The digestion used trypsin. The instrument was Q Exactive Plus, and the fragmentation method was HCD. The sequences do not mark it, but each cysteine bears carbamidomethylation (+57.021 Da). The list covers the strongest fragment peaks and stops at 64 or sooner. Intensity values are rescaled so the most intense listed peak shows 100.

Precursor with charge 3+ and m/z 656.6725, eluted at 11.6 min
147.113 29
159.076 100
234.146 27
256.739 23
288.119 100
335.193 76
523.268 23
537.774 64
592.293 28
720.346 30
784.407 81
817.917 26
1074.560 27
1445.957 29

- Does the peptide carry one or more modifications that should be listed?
  No, nothing to report.

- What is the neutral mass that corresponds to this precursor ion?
  Computed: 1966.996 Da. Method: (m/z − 1.00728) × 3.

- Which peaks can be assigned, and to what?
  147.113 is y1 +K; 234.146 is y2 +S; 335.193 is y3 +T; 592.293 is y6 +AAD; 720.346 is y7 +Q; 537.774 is y10^2+ +PEK; 784.407 is y14^2+; 159.076 is b2 +SA; 288.119 is b3 +E

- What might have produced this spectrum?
  1. SAELHDKLPEKQAADTSK: near certain, 99%

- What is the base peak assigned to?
  m/z 159.076: b2, the first 2 residues (SA), charge 1+.